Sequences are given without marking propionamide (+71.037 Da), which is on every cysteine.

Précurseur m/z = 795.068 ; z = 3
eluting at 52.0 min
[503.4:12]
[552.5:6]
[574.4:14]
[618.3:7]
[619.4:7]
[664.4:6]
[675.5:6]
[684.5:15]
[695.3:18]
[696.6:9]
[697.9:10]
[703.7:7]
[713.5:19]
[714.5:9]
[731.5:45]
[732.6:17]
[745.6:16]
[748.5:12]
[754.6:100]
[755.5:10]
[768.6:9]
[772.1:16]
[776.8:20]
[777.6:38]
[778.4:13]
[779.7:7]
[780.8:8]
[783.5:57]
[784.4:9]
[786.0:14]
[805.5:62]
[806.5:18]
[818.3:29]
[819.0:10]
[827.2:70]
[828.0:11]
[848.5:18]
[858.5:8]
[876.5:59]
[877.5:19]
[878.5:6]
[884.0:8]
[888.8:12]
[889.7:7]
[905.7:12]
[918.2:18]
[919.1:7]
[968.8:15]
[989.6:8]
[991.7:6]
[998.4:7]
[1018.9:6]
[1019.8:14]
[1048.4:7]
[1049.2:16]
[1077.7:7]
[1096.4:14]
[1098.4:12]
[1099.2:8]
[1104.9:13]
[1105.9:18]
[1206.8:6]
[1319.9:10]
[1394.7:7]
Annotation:
y4: 503.4
y5: 574.4
y6: 748.5
y7: 805.5
y8: 876.5
y9: 989.6
y10²⁺: 552.5
y15²⁺: 827.2
b7: 618.3
b8: 731.5
b10: 991.7
b14: 1394.7
b14²⁺: 697.9
b15²⁺: 754.6
b18²⁺: 905.7
b20²⁺: 998.4
y8-H2O: 858.5
y17-H2O²⁺: 918.2
b8-H2O: 713.5
b15-H2O²⁺: 745.6
b22-H2O²⁺: 1096.4
b8-H2O M+1: 714.5
b8 M+1: 732.6
y7 M+1: 806.5
y8 M+1: 877.5
Peptide: GIGTTTSLPYSTTNIAGCANTLR (high, 99%)
Modified residues: only the fixed ones; Calculated monoisotopic mass: 2382.1849 Da; Bond coverage: 11 of 22; Order not shown by the fragments: G1-S7, P9-Y10, S11-T13, T21-R23

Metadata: Recorded for this sample: run type: fraction series; organism: Methanosaeta and Candidatus Velamenicoccus archaeovorus (enrichment culture); material: cells; medium: methanogenic medium with limonene as carbon source; fraction: gel slice 10. Proteins were digested with trypsin. Data were collected with CID fragmentation on LTQ Orbitrap Velos. Fragment masses are of low resolution, good to about 0.5 m/z.